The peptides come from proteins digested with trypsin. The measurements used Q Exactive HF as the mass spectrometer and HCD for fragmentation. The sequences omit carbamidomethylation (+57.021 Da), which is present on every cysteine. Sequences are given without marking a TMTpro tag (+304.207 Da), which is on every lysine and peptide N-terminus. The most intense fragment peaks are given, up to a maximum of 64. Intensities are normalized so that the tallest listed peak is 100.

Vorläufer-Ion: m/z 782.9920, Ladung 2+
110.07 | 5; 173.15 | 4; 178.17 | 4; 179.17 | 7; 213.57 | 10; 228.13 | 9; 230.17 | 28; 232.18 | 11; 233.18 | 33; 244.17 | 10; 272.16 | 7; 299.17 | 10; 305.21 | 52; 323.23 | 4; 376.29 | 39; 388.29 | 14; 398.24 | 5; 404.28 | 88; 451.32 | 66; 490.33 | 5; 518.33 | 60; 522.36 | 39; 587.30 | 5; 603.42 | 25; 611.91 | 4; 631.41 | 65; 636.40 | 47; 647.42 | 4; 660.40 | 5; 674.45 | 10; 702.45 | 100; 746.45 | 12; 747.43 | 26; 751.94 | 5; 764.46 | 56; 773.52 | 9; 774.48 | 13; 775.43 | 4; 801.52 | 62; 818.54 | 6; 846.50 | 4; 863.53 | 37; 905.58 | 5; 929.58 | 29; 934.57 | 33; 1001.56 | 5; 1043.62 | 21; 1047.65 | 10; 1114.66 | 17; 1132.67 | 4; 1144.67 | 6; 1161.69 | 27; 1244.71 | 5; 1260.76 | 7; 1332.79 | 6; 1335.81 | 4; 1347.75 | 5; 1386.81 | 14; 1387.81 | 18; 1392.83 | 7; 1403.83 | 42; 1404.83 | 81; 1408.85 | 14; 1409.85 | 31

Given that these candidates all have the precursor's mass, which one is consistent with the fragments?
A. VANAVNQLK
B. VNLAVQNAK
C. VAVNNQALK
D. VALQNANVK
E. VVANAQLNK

Chosen: B (VNLAVQNAK). b and y ions matched: 7 for A, 16 for B, 5 for C, 4 for D and 4 for E.

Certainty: very likely, 90%
Explained peaks:
228.13  internal-NL
299.17  internal-NLA
305.21  cleaved tag
376.29  a1
398.24  internal-NLAV
404.28  b1
451.32  y1
490.33  a2
518.33  b2
522.36  y2
603.42  a3
631.41  b3
636.40  y3
674.45  a4
702.45  b4
746.45  y4-H2O
747.43  y4-NH3
764.46  y4
773.52  a5
774.48  p-NH3++
801.52  b5
846.50  y5-NH3
863.53  y5
929.58  b6
934.57  y6
1043.62  b7
1047.65  y7
1114.66  b8
1144.67  y8-NH3
1161.69  y8